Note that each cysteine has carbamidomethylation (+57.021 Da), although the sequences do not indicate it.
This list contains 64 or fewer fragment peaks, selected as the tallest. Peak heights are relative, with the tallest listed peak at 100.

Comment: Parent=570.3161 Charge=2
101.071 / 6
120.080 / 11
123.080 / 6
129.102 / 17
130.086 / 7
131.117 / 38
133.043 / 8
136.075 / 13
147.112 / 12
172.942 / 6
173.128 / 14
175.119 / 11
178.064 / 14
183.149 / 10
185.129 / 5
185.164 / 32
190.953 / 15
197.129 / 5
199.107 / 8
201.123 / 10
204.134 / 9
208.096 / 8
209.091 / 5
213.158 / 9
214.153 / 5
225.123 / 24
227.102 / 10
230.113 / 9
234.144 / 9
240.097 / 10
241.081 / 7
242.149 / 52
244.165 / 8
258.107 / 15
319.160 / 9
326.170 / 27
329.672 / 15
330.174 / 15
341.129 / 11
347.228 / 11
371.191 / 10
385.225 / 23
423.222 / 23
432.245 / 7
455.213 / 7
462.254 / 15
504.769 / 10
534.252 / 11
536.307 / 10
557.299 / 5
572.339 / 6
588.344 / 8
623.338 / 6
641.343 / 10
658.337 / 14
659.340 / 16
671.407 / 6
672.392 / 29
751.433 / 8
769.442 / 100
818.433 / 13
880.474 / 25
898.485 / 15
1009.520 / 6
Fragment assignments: y1 +R 175.119; y5 672.392; y6 +P 769.442; y6 2+ 385.225; y7 +E 898.485; b2 +QI 242.149; b3 +E 371.191; y7-H2O 880.474; b2-NH3 225.123; a1 101.071; a2 214.153; immonium F 120.080
First choice: QIEPPFRPR [moderate]; IQEPPFRPR [very weak]
The peaks leave doubt about the order of one residue pair.
Neutral mass: 1138.618 Da

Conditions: The study's record names Mycobacterium tuberculosis and Homo sapiens. The sample: extract: FASP tryptic digest. Digestion enzyme: trypsin. The measurements used Q Exactive as the mass spectrometer and HCD for fragmentation.